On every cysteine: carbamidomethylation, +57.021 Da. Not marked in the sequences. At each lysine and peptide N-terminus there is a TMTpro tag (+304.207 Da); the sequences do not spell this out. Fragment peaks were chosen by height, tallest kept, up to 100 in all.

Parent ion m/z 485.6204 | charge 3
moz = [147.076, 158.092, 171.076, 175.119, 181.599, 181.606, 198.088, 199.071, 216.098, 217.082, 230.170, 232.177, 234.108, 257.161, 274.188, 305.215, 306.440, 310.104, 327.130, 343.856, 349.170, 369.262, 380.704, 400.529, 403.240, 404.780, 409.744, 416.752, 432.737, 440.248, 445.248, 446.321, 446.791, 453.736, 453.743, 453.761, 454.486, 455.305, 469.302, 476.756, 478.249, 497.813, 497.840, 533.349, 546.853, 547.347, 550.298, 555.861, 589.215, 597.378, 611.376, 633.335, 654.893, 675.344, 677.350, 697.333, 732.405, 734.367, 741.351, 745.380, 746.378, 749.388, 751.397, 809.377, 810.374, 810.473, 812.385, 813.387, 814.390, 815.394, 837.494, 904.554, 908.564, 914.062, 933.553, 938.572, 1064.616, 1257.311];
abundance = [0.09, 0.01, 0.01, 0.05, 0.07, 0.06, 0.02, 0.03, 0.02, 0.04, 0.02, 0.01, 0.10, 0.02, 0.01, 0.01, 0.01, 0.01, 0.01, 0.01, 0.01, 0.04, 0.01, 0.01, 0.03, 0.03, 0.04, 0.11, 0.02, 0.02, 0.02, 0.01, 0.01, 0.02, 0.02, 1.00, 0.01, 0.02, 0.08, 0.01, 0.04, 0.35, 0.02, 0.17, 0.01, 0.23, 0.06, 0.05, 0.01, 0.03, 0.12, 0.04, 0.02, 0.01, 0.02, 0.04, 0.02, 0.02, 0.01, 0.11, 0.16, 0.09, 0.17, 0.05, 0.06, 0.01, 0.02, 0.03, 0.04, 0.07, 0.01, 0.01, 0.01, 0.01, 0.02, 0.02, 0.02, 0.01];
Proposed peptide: KAEGVQSQ (confident, 99%)
Modified residues: only the fixed ones; Precursor mass error: +0.5 ppm; Share of listed intensity explained: 25%; Bond coverage: 7 of 7; Source protein: Ribosome-binding protein 1 (Rrbp1, Q99PL5); Precursor neutral mass: 1453.839 Da; Termini: one end was not made by the enzyme; Order taken from the database: none
Labelled peaks: y1 at 147.076, y2 at 234.108, b1++ at 369.262, b2++ at 404.780, b3++ at 469.302, b4++ at 497.813, b5++ at 547.347, b6++ at 611.376, b7++ at 654.893, y2-H2O at 216.098, y2-NH3 at 217.082, whole tag at 305.215

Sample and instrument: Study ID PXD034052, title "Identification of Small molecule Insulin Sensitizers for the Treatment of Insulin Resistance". Source species: Mus musculus. The sample: multiplex: pooled TMTpro-16plex channels of mixed experimental conditions. The peptides come from proteins digested with trypsin. Measured on Orbitrap Eclipse (HCD).